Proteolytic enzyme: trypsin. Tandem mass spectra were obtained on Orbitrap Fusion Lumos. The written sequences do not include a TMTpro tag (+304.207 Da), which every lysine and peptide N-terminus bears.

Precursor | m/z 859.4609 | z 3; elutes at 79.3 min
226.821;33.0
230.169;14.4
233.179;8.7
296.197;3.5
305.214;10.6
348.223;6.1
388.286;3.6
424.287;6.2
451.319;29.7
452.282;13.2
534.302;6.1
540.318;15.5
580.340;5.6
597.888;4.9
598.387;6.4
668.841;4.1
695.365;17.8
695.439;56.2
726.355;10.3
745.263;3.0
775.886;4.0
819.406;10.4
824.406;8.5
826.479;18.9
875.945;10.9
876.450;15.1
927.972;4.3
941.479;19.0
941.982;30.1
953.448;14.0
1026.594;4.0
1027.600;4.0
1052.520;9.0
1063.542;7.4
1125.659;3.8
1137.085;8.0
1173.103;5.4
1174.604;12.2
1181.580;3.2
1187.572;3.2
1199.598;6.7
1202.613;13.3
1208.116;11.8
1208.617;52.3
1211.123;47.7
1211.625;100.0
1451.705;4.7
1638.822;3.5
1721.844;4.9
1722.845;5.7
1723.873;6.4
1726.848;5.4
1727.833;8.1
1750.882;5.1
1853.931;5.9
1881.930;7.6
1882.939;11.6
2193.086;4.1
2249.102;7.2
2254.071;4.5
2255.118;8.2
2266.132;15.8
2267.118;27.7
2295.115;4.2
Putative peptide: FQDEEVQRDVSIMPFK
Estimated probability: 0.99
Competing matches: none in contention
Mods: only the fixed ones; Elemental formula: C103[13C]14H184N24[15N]4O34S; Calculated mass: 2575.3602 Da; Mass error: +0.3 ppm; Cleavages seen: 14 of 15; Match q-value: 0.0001; Neutral mass: 2575.361 Da
Fragment annotation:
226.821;33.0 = none
230.169;14.4 = none
233.179;8.7 = none
296.197;3.5 = none
305.214;10.6 = tag ion
348.223;6.1 = y3++
388.286;3.6 = none
424.287;6.2 = a1
451.319;29.7 = y1
452.282;13.2 = b1
534.302;6.1 = none
540.318;15.5 = none
580.340;5.6 = b2
597.888;4.9 = none
598.387;6.4 = y2
668.841;4.1 = b8++
695.365;17.8 = b3
695.439;56.2 = y3
726.355;10.3 = b9++
745.263;3.0 = none
775.886;4.0 = b10++
819.406;10.4 = b11++
824.406;8.5 = b4
826.479;18.9 = y4
875.945;10.9 = b12++
876.450;15.1 = b12++ M+1
927.972;4.3 = none
941.479;19.0 = none
941.982;30.1 = none
953.448;14.0 = b5
1026.594;4.0 = y6
1027.600;4.0 = y6 M+1
1052.520;9.0 = b6
1063.542;7.4 = none
1125.659;3.8 = y7
1137.085;8.0 = none
1173.103;5.4 = none
1174.604;12.2 = none
1181.580;3.2 = none
1187.572;3.2 = none
1199.598;6.7 = none
1202.613;13.3 = none
1208.116;11.8 = none
1208.617;52.3 = none
1211.123;47.7 = none
1211.625;100.0 = none
1451.705;4.7 = b9
1638.822;3.5 = none
1721.844;4.9 = none
1722.845;5.7 = none
1723.873;6.4 = none
1726.848;5.4 = none
1727.833;8.1 = none
1750.882;5.1 = b12
1853.931;5.9 = a13
1881.930;7.6 = b13
1882.939;11.6 = b13 M+1
2193.086;4.1 = none
2249.102;7.2 = none
2254.071;4.5 = none
2255.118;8.2 = none
2266.132;15.8 = none
2267.118;27.7 = none
2295.115;4.2 = none